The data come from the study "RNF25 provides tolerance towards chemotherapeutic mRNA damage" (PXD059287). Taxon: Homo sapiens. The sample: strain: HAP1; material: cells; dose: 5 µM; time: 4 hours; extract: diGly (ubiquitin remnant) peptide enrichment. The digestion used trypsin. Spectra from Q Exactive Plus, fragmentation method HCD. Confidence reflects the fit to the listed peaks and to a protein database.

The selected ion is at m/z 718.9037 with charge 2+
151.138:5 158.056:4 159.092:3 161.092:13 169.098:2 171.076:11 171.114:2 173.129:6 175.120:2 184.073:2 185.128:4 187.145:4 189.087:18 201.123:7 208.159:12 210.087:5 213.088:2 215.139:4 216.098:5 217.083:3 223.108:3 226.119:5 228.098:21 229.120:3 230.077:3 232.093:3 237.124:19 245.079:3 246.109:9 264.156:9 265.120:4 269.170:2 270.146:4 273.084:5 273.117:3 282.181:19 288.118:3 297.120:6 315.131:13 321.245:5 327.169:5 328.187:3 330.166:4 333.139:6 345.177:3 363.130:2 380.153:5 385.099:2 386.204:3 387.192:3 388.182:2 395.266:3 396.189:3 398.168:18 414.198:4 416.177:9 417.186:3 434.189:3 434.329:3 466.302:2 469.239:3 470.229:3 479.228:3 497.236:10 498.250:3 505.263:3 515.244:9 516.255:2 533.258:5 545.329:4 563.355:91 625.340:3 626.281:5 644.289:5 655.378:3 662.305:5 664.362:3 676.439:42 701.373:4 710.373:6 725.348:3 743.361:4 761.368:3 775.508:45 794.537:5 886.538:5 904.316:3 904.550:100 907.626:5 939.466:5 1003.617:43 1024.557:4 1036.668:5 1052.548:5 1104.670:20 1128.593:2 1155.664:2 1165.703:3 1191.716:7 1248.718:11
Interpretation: TSGSTVEVIPALPR(+10.01), 0.99
Modified residues: a heavy SILAC label on R14; Error: +1.3 ppm; Bond coverage: 12 of 13; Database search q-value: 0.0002; Organism: Homo sapiens; Observed mass: 1435.793 Da; Order not fixed by the main ion series: T1-S2
Peak annotations:
161.09  a2
169.10  int. PA
171.08  b2-H2O
173.13  int. TV-CO
185.13  y1
189.09  b2
201.12  int. TV
228.10  b3-H2O
229.12  int. VE
232.09  int. SGS
246.11  b3
282.18  y2
315.13  b4-H2O
328.19  int. VEV
330.17  int. TVE
333.14  b4
345.18  int. GSTV
395.27  y3
416.18  b5-H2O
434.19  b5
466.30  y4
505.26  a6
515.24  b6-H2O
533.26  b6
563.36  y5
644.29  b7-H2O
662.31  b7
676.44  y6
743.36  b8-H2O
761.37  b8
775.51  y7
886.54  y8-H2O
904.55  y8
1003.62  y9
1104.67  y10
1248.72  y12